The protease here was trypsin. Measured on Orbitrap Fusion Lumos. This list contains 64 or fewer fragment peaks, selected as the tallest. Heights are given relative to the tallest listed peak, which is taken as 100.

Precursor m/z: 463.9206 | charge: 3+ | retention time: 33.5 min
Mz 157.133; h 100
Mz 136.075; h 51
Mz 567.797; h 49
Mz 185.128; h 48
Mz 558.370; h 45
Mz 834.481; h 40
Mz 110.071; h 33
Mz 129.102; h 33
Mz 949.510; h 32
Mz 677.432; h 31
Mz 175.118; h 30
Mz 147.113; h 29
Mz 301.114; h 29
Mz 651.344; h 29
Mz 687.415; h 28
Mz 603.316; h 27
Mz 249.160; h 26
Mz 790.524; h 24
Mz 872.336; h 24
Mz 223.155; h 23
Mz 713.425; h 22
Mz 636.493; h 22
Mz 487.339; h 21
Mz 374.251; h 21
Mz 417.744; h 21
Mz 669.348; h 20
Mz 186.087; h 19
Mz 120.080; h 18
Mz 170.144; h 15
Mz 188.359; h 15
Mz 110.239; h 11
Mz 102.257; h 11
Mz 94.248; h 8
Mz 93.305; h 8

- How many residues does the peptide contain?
  14 amino acid residues.

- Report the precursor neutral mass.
  1388.740 Da, from (m/z − 1.00728) × 3.

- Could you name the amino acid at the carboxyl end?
  It is arginine (R).

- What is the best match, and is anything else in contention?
  ALAGGADFEAIAKR [very strong, 99%]

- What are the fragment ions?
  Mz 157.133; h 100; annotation a2
Mz 136.075; h 51; annotation ?
Mz 567.797; h 49; annotation y11++
Mz 185.128; h 48; annotation b2
Mz 558.370; h 45; annotation y5
Mz 834.481; h 40; annotation y7
Mz 110.071; h 33; annotation ?
Mz 129.102; h 33; annotation ?
Mz 949.510; h 32; annotation y8
Mz 677.432; h 31; annotation ?
Mz 175.118; h 30; annotation y1
Mz 147.113; h 29; annotation ?
Mz 301.114; h 29; annotation int. GGAD
Mz 651.344; h 29; annotation y13-NH3++
Mz 687.415; h 28; annotation y6
Mz 603.316; h 27; annotation y12++
Mz 249.160; h 26; annotation ?
Mz 790.524; h 24; annotation ?
Mz 872.336; h 24; annotation ?
Mz 223.155; h 23; annotation ?
Mz 713.425; h 22; annotation ?
Mz 636.493; h 22; annotation ?
Mz 487.339; h 21; annotation y4
Mz 374.251; h 21; annotation y3
Mz 417.744; h 21; annotation y7++
Mz 669.348; h 20; annotation ?
Mz 186.087; h 19; annotation int. AGG
Mz 120.080; h 18; annotation imm F
Mz 170.144; h 15; annotation ?
Mz 188.359; h 15; annotation ?
Mz 110.239; h 11; annotation ?
Mz 102.257; h 11; annotation ?
Mz 94.248; h 8; annotation ?
Mz 93.305; h 8; annotation ?

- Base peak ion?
  Ion a2 is the peak at m/z 157.133: the first 2 residues (AL), charge 1+, minus CO.